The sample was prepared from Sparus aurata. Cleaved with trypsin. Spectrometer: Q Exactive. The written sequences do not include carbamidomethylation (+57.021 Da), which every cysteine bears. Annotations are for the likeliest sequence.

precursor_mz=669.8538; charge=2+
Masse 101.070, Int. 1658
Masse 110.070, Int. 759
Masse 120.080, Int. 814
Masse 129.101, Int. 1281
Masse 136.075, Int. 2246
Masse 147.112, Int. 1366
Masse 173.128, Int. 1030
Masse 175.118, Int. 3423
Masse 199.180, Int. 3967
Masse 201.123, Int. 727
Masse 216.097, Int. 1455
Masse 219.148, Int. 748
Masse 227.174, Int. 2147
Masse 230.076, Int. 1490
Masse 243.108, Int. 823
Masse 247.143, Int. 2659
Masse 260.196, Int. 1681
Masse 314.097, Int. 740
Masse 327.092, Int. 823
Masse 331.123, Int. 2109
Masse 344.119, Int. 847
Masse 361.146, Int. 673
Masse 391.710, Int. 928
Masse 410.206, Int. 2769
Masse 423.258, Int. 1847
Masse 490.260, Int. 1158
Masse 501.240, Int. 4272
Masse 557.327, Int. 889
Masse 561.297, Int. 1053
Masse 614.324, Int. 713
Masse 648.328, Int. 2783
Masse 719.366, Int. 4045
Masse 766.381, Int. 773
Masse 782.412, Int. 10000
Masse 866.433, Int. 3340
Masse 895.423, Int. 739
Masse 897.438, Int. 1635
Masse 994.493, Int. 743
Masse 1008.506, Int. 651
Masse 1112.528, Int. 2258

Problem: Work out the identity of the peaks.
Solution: 175.118 is y1 +R, 501.240 is y4 +PND, 614.324 is y5 +L, 782.412 is y7 +PA, 391.710 is y7^2, 897.438 is y8 +D, 1112.528 is y10 +SQ, 227.174 is b2 +IL, 199.180 is a2, 331.123 is internal SQD, 101.070 is imm. Q

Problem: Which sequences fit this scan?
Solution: ILSQDPALPNDR
Assignment confidence: firm

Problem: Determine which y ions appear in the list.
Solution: y1, y4, y5, y7, y8 and y10.

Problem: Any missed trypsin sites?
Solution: Zero.